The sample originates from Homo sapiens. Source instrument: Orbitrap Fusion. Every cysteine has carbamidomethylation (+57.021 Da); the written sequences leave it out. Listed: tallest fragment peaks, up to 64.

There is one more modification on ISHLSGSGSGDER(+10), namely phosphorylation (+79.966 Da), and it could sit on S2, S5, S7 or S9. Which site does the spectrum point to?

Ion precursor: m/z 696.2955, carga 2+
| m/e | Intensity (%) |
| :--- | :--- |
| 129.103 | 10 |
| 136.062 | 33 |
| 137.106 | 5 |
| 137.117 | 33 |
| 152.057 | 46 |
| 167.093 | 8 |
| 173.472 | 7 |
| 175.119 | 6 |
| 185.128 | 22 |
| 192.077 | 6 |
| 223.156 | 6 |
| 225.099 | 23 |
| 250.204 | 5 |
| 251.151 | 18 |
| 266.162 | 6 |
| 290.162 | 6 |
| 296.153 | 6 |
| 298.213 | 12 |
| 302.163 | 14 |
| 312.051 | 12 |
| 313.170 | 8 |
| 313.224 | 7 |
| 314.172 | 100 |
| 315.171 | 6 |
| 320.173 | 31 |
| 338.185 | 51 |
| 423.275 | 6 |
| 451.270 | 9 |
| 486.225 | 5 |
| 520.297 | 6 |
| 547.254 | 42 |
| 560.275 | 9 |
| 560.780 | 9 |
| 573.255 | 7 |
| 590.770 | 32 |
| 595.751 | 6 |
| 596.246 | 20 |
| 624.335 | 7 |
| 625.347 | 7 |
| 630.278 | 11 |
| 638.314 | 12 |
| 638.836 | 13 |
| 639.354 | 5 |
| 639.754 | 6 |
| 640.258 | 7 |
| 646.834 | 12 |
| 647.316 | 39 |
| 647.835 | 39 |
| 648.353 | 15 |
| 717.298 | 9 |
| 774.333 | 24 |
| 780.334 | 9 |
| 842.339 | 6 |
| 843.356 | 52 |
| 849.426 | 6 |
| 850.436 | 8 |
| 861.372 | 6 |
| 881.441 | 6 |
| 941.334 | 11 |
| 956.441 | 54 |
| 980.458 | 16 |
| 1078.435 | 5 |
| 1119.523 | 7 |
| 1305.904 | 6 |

Modification at S5 explains y7 at 717.298 and y8 at 774.333; modification at S7 does not. Compatible with b3 at 338.185, y11²⁺ at 596.246 and y9 at 941.334: S5. Not compatible: S2. The ion evidence from y6 at 630.278, y7 at 717.298 and y8 at 774.333 matches a modified S5 and not a modification on S9. S5 bears the modification, and the peptide is ISHLS(ph)GSGSGDER(+10).

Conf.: 0.99
Identified fragments: 185.128 = y1, 223.156 = int. HL-CO, 225.099 = int. SH, 251.151 = int. HL, 314.172 = y2, 315.171 = y2 13C, 320.173 = b3-H2O, 338.185 = b3, 423.275 = a4, 451.270 = b4, 486.225 = y4, 520.297 = b5-H3PO4, 547.254 = y11-H3PO4²⁺, 573.255 = y5, 590.770 = y12-H3PO4²⁺, 596.246 = y11²⁺, 630.278 = y6, 639.754 = y12²⁺, 640.258 = y12²⁺ 13C, 647.316 = parent-H3PO4²⁺, 717.298 = y7, 774.333 = y8, 843.356 = y9-H3PO4, 941.334 = y9, 956.441 = y10-H3PO4, 980.458 = b11-H3PO4, 1078.435 = b11